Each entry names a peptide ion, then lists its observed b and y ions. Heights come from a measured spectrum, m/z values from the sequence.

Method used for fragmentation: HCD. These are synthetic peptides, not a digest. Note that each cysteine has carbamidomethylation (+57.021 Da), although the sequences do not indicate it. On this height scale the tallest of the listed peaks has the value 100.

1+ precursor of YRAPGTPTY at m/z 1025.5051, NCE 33
mz:283.129 intensity:4.9 ann:y2
mz:320.172 intensity:26.5 ann:b2
mz:380.182 intensity:47.2 ann:y3
mz:391.209 intensity:35.4 ann:b3
mz:481.229 intensity:4.8 ann:y4
mz:545.283 intensity:3.8 ann:b5
mz:635.304 intensity:48.3 ann:y6
mz:646.331 intensity:13.3 ann:b6
mz:706.341 intensity:23.1 ann:y7
mz:743.383 intensity:2.0 ann:b7
mz:844.431 intensity:9.0 ann:b8
mz:862.442 intensity:100.0 ann:y8

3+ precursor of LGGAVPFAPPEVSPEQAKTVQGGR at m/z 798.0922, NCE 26
mz:228.134 intensity:2.5 ann:b3
mz:299.171 intensity:12.6 ann:b4
mz:398.240 intensity:11.6 ann:b5
mz:417.220 intensity:0.9 ann:y4
mz:585.815 intensity:1.9 ann:y11++
mz:629.331 intensity:0.7 ann:y12++
mz:713.398 intensity:3.9 ann:b8
mz:791.913 intensity:4.6 ann:y15++
mz:840.439 intensity:68.4 ann:y16++
mz:875.958 intensity:11.9 ann:y17++
mz:949.492 intensity:4.8 ann:y18++
mz:998.018 intensity:100.0 ann:y19++
mz:1047.553 intensity:2.1 ann:y20++
mz:1170.623 intensity:2.5 ann:y11
mz:1257.655 intensity:2.6 ann:y12
mz:1582.818 intensity:2.0 ann:y15
mz:1679.871 intensity:0.9 ann:y16

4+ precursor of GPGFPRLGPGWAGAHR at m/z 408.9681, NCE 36
mz:155.081 intensity:32.5 ann:b2
mz:156.593 intensity:8.8 ann:y2++
mz:175.119 intensity:57.8 ann:y1
mz:192.111 intensity:5.2 ann:y3++
mz:212.103 intensity:16.2 ann:b3
mz:220.622 intensity:10.4 ann:y4++
mz:256.140 intensity:7.7 ann:y5++
mz:312.178 intensity:16.0 ann:y2
mz:359.171 intensity:1.7 ann:b4
mz:363.208 intensity:1.7 ann:b7++
mz:383.215 intensity:18.4 ann:y3
mz:440.236 intensity:100.0 ann:y4
mz:511.270 intensity:58.1 ann:y10++
mz:511.274 intensity:58.1 ann:y5
mz:637.847 intensity:42.6 ann:y12++
mz:725.409 intensity:6.7 ann:b7
mz:782.431 intensity:21.6 ann:b8
mz:851.427 intensity:2.5 ann:y8
mz:879.484 intensity:5.7 ann:b9
mz:936.505 intensity:7.1 ann:b10
mz:1021.533 intensity:2.5 ann:y10